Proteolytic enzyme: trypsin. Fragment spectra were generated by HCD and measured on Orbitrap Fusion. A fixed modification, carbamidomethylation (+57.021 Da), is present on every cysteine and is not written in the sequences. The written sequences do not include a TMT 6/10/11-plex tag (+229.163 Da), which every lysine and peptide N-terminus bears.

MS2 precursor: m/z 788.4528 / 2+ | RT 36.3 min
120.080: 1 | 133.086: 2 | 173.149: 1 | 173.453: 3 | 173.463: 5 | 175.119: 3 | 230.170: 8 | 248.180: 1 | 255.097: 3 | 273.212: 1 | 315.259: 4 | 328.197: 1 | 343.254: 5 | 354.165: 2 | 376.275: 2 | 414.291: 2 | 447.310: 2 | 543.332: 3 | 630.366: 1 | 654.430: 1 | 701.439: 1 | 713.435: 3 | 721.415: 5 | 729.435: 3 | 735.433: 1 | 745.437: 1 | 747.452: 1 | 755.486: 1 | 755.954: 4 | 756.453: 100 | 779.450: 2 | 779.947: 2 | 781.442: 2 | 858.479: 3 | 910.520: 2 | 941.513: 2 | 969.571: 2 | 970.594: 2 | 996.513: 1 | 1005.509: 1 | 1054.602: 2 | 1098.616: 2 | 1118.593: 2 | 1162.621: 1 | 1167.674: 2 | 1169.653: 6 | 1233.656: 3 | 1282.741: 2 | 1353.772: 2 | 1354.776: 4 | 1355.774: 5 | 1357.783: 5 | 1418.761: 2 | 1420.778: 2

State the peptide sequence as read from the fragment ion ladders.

Precursor m/z 788.4528, charge 2+, neutral mass 1574.891 Da.

Take water plus a proton (19.018) as the start and read the y series from the C-terminus:
y1 175.119: +156.101 = R
y ion 1162.621: +987.502 = residues left unassigned
y ion 1233.656: +71.035 = A
End of the y ladder to MH+: 342.24 = L/I with the terminal +229.16

Start at 1.007 (a proton) and follow the b series from the N-terminus:
b1 343.254: +342.247 = L/I with the terminal +229.16
b2 414.291: +71.037 = A
b3 543.332: +129.041 = E
b4 630.366: +87.034 = S
b5 729.435: +99.069 = V
b6 858.479: +129.044 = E
b7 1005.509: +147.030 = M(+15.99)
b8 1118.593: +113.084 = L/I

The complement of y 175.119 lies 283.19 from b 1118.593: residues left unassigned

Partial sequence: LAESVEM(+15.99)L[283.19 Da]R. Each L may be isoleucine.

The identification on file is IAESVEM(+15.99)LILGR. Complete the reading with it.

283.19: ILG, 283.190 by calculation
Whole peptide: calculated 1574.890 Da, measured 1574.891.

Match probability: 99%
Fragment ions: 175.12 [y1] | 230.17 [intact tag] | 315.26 [a1] | 328.20 [y3-NH3] | 343.25 [b1] | 414.29 [b2] | 543.33 [b3] | 630.37 [b4] | 654.43 [y6-CH4SO] | 701.44 [a5] | 729.44 [b5] | 756.45 [p-CH4SO²⁺] | 779.45 [p-H2O²⁺] | 779.95 [p-NH3²⁺] | 858.48 [b6] | 941.51 [b7-CH4SO] | 969.57 [y9-CH4SO] | 1005.51 [b7] | 1054.60 [b8-CH4SO] | 1098.62 [y10-CH4SO] | 1118.59 [b8] | 1162.62 [y10] | 1167.67 [b9-CH4SO] | 1169.65 [y11-CH4SO] | 1233.66 [y11]